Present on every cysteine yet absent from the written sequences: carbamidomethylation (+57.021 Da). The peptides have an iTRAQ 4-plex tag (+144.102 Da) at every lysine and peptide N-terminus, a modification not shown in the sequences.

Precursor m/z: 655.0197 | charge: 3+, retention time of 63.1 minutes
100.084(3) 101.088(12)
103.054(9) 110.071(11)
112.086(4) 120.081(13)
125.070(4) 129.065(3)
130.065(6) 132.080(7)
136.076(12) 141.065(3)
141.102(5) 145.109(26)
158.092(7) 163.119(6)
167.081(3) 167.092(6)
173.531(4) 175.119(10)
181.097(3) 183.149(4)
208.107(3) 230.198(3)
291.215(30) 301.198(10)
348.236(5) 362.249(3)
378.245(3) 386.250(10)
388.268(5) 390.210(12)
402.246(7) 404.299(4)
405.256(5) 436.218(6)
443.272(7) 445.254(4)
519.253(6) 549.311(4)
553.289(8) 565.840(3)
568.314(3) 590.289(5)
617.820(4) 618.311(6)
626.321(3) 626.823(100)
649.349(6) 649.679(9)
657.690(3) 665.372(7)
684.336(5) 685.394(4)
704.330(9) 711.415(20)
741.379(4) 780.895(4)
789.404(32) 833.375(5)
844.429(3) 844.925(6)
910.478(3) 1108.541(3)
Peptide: LQPLDFKENAEQSR
P(correct): 0.99
Precursor mass error: -2.1 ppm | Share of listed intensity explained: 60% | Species: Homo sapiens | Neutral mass: 1962.037 Da | Residues whose order the peaks leave open: L1-Q2, P3-L4, Q12-S13
Assignments:
* 112.086 = imm R-NH3
* 120.081 = imm F
* 145.109 = intact tag
* 158.092 = y1-NH3
* 175.119 = y1
* 230.198 = a1
* 386.250 = b2
* 390.210 = y3
* 402.246 = internal KE
* 519.253 = y4
* 549.311 = internal FKE
* 553.289 = y8++
* 565.840 = b7++
* 590.289 = y5
* 617.820 = y9-H2O++
* 618.311 = y9-NH3++
* 626.823 = y9++
* 649.349 = parent-NH3+++
* 649.679 = parent-NH3+++ iso1
* 684.336 = y10++
* 704.330 = y6
* 711.415 = b5
* 780.895 = y12-NH3++
* 789.404 = y12++
* 833.375 = y7
* 844.429 = y13-H2O++
* 844.925 = y13-NH3++

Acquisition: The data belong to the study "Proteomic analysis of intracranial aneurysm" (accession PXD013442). Taxon: Homo sapiens. Sample conditions: material: brain vessel tissue; groups in itraq mix: control and three intracranial aneurysm subgroups (pooled). Digestion was done with trypsin. The instrument was LTQ Orbitrap, and the fragmentation method was HCD.